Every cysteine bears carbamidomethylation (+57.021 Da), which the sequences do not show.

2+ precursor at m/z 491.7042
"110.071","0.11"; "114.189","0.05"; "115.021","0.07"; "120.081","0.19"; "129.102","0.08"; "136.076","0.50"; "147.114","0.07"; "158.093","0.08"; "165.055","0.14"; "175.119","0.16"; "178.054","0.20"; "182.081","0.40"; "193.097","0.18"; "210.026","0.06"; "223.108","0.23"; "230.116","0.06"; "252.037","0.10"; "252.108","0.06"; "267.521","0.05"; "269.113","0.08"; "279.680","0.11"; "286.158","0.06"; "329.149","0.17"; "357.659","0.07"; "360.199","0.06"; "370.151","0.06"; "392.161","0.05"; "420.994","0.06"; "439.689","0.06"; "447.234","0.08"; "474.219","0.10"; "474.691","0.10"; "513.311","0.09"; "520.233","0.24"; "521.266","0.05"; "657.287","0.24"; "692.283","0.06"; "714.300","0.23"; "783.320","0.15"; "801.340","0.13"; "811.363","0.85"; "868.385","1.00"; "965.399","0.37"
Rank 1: GYNHGQGSY
Confidence in the match: 0.55
Competing matches: other (prob. 0.45)
Matched peaks:
  182.08 y1
  269.11 y2
  657.29 b6
  329.15 b6²⁺
  714.30 b7
  357.66 b7²⁺
  801.34 b8
  783.32 b8-H2O
  392.16 b8-H2O²⁺
  193.10 a2
  110.07 immonium H
  136.08 immonium Y

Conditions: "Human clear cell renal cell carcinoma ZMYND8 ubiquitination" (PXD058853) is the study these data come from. The sample was taken from Homo sapiens. Recorded for this sample: strain: HEK293T; material: cell lysate immunoprecipitate; genotype: overexpression of tagged ZMYND8, ubiquitin and SPOP. Proteins were digested with trypsin. Source instrument: LTQ Orbitrap Elite. Note that fragments of known charge are reported as if singly charged.